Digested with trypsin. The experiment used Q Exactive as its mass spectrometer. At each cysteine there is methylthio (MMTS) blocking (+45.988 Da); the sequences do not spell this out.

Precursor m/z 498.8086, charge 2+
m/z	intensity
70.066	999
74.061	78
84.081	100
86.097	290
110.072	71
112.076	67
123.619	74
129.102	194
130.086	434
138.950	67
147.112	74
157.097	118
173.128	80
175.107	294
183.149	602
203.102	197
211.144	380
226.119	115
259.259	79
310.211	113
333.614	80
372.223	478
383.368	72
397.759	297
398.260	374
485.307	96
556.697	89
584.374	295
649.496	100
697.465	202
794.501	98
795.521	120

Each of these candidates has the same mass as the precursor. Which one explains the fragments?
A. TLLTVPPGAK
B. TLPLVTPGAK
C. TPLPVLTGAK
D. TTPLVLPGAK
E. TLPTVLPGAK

D = TTPLVLPGAK.

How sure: firm
Marked peaks:
70.066	immonium P
183.149	internal PL-28
372.223	y4
130.086	y1-17
211.144	internal PL
397.759	y8^2+
584.374	y6
175.107	a2
86.097	immonium L/I
697.465	y7
203.102	b2
129.102	y1-18
226.119	internal PGA
310.211	internal PLV
84.081	immonium K-17
485.307	y5
74.061	a1
147.112	y1